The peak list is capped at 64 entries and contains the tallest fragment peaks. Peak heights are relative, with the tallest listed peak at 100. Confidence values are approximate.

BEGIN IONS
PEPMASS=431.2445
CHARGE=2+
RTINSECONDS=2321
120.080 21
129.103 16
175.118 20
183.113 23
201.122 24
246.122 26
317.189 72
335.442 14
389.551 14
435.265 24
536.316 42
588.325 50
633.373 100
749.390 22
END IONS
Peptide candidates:
1. LDPTLFR (0.95)
Calculated mass: 860.4756 Da; Backbone bonds with an ion: 4 of 6; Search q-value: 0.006; Organism: Caenorhabditis elegans; Precursor neutral mass: 860.474 Da; Order not fixed by the main ion series: L1-D2, L5-F6
Labelled peaks: immonium F = 120.080, y1 = 175.118, a2 = 201.122, y5²⁺ = 317.189, y3 = 435.265, y4 = 536.316, y5 = 633.373

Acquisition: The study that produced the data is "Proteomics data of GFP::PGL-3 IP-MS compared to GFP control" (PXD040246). Species of origin: Caenorhabditis elegans. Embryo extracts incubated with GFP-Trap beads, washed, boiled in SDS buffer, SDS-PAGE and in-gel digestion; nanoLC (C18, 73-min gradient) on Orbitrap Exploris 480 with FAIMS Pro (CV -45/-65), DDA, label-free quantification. The sample: material: embryos; treatment: heat stress (26 °C); extract: GFP-Trap immunoprecipitation. Peptides were generated by digestion with trypsin. Note that the data were acquired on Orbitrap Exploris 480 with HCD fragmentation.